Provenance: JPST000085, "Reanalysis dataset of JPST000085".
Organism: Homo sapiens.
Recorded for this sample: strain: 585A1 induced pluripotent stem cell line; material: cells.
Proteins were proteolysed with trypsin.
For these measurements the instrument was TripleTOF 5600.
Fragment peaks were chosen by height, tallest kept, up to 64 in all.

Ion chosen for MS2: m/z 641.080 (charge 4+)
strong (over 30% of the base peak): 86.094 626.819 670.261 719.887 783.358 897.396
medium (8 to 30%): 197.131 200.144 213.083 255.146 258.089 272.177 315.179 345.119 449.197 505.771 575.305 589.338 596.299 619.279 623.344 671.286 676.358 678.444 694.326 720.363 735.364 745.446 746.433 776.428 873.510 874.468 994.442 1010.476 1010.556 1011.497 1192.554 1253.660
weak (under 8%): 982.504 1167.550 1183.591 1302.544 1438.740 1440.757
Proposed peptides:
* C[Carbamidomethyl]PSPPMINLISVGGQHQGVFGLPR (near certain)
Molecular formula: C113H181N33O31S2
Monoisotopic mass: 2560.3043 Da
Matched intensity: 67%
Cleavages seen: 14 of 23
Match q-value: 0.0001
Taxon: Homo sapiens
Measured neutral mass: 2560.291 Da
Annotation: y2+ +PR (272.177), y5+ +FGL (589.338), y7+ +GV (745.446), y8+ +Q (873.510), y9+ +H (1010.556), y9++ (505.771), y12++ +GGQ (626.819), y13++ +V (676.358), y14+ +S (1438.740), y14++ (719.887), y15++ +I (776.428), b2+ +C[Carbamidomethyl]P (258.089), b3+ +S (345.119), b6+ +PPM (670.261), b7+ +I (783.358), b8+ +N (897.396), b9+ +L (1010.476), y2-NH3+ (255.146), Imm-L/I (86.094)